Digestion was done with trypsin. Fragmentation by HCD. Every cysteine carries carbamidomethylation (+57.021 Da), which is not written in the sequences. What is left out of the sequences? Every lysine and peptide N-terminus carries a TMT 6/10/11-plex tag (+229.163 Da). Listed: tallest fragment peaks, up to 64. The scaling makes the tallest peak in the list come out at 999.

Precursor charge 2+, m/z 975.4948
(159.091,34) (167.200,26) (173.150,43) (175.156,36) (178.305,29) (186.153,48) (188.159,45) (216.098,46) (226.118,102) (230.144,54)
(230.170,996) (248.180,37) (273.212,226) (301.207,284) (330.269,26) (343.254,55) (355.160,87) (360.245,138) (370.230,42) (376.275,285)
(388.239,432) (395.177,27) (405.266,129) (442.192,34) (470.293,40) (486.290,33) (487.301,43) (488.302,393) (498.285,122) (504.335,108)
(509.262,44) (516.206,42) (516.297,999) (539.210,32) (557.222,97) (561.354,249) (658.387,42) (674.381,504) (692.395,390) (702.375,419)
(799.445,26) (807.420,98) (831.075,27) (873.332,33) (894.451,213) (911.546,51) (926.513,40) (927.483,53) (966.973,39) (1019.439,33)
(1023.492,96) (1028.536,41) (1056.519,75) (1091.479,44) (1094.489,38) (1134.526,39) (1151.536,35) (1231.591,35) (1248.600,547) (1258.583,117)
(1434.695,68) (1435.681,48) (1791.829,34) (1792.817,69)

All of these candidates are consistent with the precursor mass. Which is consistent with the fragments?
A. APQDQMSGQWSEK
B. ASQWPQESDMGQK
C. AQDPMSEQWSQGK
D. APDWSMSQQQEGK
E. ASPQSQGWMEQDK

(B)

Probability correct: 99%
Ion assignments: 159.09 (immonium W) | 216.10 (int. SQ) | 226.12 (int. PQ) | 230.17 (tag ion) | 273.21 (a1) | 301.21 (b1) | 355.16 (int. PQE) | 360.25 (a2) | 370.23 (b2-H2O) | 376.28 (y1) | 388.24 (b2) | 442.19 (int. PQES) | 487.30 (y2-NH3) | 488.30 (a3) | 498.29 (b3-H2O) | 504.34 (y2) | 516.30 (b3) | 557.22 (int. PQESD) | 561.35 (y3) | 674.38 (y4-H2O) | 692.40 (y4) | 702.38 (b4) | 807.42 (y5) | 894.45 (y6) | 927.48 (b6) | 966.97 (precursor-NH3++) | 1023.49 (y7) | 1028.54 (a7) | 1056.52 (b7) | 1134.53 (y8-NH3) | 1151.54 (y8) | 1231.59 (y9-NH3) | 1248.60 (y9) | 1258.58 (b9) | 1434.70 (y10)